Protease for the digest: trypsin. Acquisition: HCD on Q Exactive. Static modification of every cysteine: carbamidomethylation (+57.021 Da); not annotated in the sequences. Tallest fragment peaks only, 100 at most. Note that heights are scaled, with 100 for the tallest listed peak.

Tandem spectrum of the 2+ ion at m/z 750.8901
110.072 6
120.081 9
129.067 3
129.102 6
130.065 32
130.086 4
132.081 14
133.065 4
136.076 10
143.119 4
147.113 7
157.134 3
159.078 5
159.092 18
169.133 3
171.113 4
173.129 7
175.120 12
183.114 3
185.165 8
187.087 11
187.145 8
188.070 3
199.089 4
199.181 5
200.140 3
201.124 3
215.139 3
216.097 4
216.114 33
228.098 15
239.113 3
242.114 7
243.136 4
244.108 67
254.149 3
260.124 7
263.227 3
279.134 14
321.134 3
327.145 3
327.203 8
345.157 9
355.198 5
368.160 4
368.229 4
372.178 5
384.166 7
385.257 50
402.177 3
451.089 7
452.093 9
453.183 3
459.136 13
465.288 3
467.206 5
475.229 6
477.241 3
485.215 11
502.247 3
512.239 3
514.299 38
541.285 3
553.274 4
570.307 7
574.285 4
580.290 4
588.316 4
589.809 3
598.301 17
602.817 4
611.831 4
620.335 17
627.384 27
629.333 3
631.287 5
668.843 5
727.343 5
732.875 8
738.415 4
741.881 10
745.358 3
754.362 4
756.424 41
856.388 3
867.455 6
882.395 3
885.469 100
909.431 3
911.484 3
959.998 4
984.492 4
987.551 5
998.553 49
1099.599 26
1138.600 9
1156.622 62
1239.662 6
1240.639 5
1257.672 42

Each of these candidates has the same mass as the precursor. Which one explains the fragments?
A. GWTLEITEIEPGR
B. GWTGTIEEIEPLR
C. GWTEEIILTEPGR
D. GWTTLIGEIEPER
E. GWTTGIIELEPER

Option B. Matches (b and y ions) = 6 for A, 15 for B, 7 for C, 6 for D and 8 for E.

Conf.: secure
Fragment ions: 159.078 (TG internal), 159.092 (immonium W), 175.120 (y1), 187.145 (TI-CO internal), 215.139 (TI internal), 216.114 (a2), 242.114 (TGT-H2O internal), 243.136 (IE internal), 244.108 (b2), 260.124 (TGT internal), 327.145 (b3-H2O), 345.157 (b3), 368.229 (y3-NH3), 372.178 (IEE internal), 384.166 (b4-H2O), 385.257 (y3), 402.177 (b4), 485.215 (b5-H2O), 514.299 (y4), 570.307 (y10-NH3 2+), 598.301 (b6-H2O), 620.335 (y11-H2O 2+), 627.384 (y5), 629.333 (y11 2+), 727.343 (b7-H2O), 738.415 (y6-H2O), 741.881 (prec-H2O 2+), 745.358 (b7), 756.424 (y6), 856.388 (b8-H2O), 867.455 (y7-H2O), 885.469 (y7), 998.553 (y8), 1099.599 (y9), 1156.622 (y10), 1239.662 (y11-H2O), 1240.639 (y11-NH3), 1257.672 (y11)